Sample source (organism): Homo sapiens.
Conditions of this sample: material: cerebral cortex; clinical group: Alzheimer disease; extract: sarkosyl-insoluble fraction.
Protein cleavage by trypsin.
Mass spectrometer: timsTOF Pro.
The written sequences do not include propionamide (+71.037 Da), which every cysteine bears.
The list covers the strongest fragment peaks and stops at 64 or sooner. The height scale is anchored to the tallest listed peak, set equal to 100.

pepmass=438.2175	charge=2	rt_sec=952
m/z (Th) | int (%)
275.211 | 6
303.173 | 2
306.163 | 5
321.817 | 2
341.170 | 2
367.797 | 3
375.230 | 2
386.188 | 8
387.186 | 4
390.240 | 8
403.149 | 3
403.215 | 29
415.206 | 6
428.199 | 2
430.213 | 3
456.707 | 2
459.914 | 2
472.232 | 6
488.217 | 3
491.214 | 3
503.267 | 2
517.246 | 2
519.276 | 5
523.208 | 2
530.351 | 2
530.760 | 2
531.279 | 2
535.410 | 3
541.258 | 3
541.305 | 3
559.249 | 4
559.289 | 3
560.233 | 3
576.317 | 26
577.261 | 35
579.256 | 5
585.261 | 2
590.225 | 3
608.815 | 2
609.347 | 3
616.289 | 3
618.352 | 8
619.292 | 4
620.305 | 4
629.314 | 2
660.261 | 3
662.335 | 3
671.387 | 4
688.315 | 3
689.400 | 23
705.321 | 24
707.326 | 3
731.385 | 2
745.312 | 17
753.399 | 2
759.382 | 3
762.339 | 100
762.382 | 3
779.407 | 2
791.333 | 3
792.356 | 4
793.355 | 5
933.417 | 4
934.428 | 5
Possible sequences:
- IGQCPMR (0.99)
Calculated monoisotopic mass: 874.4153 Da; Precursor error: +5.8 ppm; Bond coverage: 5 of 6; Organism: Homo sapiens; Measured neutral mass: 874.420 Da; Stretches of unproven order: M6-R7
Matched peaks: y6 = 762.339, y4 = 577.261, y3 = 403.215, y5 = 705.321, y6-NH3 = 745.312, y3-NH3 = 386.188, y2 = 306.163, y4-H2O = 559.249, y4-NH3 = 560.233, internal CPM = 403.149